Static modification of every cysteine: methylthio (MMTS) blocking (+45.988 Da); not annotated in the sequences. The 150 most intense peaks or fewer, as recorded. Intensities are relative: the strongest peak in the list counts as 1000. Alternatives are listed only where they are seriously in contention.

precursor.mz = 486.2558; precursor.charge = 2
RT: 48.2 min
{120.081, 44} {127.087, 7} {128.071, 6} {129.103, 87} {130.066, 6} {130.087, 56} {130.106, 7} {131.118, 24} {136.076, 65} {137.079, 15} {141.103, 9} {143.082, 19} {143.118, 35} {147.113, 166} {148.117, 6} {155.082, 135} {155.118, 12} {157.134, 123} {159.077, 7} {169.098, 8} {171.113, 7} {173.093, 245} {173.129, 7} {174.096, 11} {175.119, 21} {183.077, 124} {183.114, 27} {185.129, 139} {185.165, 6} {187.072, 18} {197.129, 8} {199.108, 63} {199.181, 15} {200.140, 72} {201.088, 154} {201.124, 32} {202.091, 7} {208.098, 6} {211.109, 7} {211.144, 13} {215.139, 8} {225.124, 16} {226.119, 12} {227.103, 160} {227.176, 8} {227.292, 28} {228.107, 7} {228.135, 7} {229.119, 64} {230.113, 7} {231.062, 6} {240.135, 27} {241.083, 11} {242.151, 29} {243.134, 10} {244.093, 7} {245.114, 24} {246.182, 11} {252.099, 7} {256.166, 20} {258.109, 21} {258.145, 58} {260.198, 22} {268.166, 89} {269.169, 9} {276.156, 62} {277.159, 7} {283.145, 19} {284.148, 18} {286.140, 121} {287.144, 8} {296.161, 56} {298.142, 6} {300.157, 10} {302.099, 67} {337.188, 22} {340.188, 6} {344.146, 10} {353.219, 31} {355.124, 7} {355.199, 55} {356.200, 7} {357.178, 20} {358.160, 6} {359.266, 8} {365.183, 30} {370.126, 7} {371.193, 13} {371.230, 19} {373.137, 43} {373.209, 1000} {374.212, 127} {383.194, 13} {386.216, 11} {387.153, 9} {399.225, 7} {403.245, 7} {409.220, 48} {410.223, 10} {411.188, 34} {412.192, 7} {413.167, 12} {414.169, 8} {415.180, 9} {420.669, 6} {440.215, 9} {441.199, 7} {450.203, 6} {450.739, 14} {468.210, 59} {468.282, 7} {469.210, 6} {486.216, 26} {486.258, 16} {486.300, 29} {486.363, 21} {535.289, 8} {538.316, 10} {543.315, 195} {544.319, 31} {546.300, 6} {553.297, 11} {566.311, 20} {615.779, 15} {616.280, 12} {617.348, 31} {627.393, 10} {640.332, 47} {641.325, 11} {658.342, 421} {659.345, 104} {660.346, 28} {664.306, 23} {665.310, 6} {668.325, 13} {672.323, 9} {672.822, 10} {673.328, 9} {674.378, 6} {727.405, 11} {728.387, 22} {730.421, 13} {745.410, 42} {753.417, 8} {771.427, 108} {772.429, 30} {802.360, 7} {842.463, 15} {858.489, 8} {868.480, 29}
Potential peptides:
1. EAIDGIPEK [99%]
PTMs: none
Monoisotopic mass: 970.4971 Da
Matched intensity: 72%
Measured neutral mass: 970.497 Da
Residues whose order the peaks leave open: G5-I6
Matched peaks: 129.103 is y1-H2O, 130.087 is y1-NH3, 130.106 is y1-H2O isotope, 143.118 is internal GI-CO, 147.113 is y1, 148.117 is y1 isotope, 157.134 is internal AI-CO, 171.113 is internal GI, 173.093 is a2, 174.096 is a2 isotope, 183.077 is b2-H2O, 185.129 is internal AI, 199.108 is internal PE-CO, 201.088 is b2, 201.124 is internal ID-CO, 202.091 is b2 isotope, 211.144 is internal IP, 227.103 is internal PE, 228.107 is internal PE isotope, 229.119 is internal ID, 258.145 is y2-H2O, 268.166 is internal GIP, 269.169 is internal GIP isotope, 276.156 is y2, 277.159 is y2 isotope, 286.140 is internal IDG, 287.144 is internal IDG isotope, 296.161 is b3-H2O, 300.157 is internal AID, 340.188 is internal IPE, 355.199 is y3-H2O, 356.200 is y3-H2O isotope, 357.178 is internal AIDG, 373.209 is y3, 374.212 is y3 isotope, 383.194 is internal DGIP, 386.216 is y7++, 399.225 is internal IDGI, 411.188 is b4-H2O, 412.192 is b4-H2O isotope, 468.210 is b5-H2O, 468.282 is y4-H2O, 469.210 is b5-H2O isotope, 486.258 is prec++, 543.315 is y5, 544.319 is y5 isotope, 640.332 is y6-H2O, 658.342 is y6, 659.345 is y6 isotope, 660.346 is y6 2nd isotope, 753.417 is y7-H2O, 771.427 is y7, 772.429 is y7 isotope, 842.463 is y8

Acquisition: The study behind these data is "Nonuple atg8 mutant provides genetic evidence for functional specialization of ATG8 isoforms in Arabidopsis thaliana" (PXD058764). Species sampled: Arabidopsis thaliana. Conditions of this sample: strain: Col-0; material: seedlings, 7-day-old; extract: streptavidin pull-down of biotinylated proteins, on-bead trypsin digest. The proteins underwent trypsin digestion. Mass spectrometer Orbitrap Exploris 480, fragmentation HCD.